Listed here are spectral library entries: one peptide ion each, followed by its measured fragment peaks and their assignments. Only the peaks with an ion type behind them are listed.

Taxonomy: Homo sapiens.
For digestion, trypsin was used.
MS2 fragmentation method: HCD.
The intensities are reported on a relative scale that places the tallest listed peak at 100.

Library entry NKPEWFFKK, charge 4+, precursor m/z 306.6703
101.108	2	Imm-K
102.055	9	Imm-E
120.081	100	Imm-F
129.102	79	y1-H2O
130.086	14	y1-NH3
147.113	22	y1
159.092	28	Imm-W
199.108	11	internal PE-CO
209.092	18	internal PE-H2O
211.642	5	y3++
226.118	2	b2-NH3
227.102	7	internal PE
257.197	5	y2-H2O
258.182	4	y2-NH3
275.208	21	y2
276.171	15	internal FK
285.175	15	y4++
327.845	4	y7+++
369.701	4	y5-NH3++
378.213	6	y5++
413.181	2	internal PEW
422.276	29	y3
433.732	41	y6-H2O++
491.261	6	y7++
569.345	20	y4
755.417	4	y5
Probability correct: 99%

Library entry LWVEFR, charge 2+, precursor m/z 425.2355
120.081	3	Imm-F
158.094	1	y1-NH3
159.092	7	Imm-W
175.119	7	y1
272.177	31	a2
300.172	34	b2
305.161	7	y2-NH3
322.188	48	y2
433.224	2	y3-H2O
451.230	18	y3
533.273	2	y4-NH3
550.301	100	y4
736.380	14	y5
Probability correct: 99%